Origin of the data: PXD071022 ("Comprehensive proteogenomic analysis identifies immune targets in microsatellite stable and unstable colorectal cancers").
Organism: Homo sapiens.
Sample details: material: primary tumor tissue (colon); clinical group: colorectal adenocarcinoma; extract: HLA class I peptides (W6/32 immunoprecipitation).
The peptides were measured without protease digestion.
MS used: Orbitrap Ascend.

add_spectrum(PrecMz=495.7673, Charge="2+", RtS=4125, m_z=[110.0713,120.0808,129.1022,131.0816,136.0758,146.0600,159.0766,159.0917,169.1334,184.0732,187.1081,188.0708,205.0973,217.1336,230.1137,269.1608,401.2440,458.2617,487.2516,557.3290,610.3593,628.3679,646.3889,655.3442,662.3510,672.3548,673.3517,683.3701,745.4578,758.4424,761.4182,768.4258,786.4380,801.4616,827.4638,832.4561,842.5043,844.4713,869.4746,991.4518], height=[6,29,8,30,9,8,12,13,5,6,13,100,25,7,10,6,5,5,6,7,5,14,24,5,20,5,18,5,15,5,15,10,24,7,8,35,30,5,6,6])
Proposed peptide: SAAVKDTLW
Confidence in the match: high
Calculated mass: 989.5182 Da
Error: +1.9 ppm
Explained intensity: 41%
Bond coverage: 5 of 8
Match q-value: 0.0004
Protein's organism: Homo sapiens
Residues the ladder does not order: S1-A2, K5-T7
What each peak is: 832.4561 y(7) | 131.0816 a(2) | 205.0973 y(1) | 786.4380 b(8) | 662.3510 y(5) | 673.3517 b(7) | 761.4182 y(6) | 159.0917 W immonium | 159.0766 b(2) | 768.4258 b(8)-H2O | 230.1137 b(3) | 487.2516 precursor-NH3++ | 458.2617 int. KDTL | 758.4424 a(8) | 655.3442 b(7)-H2O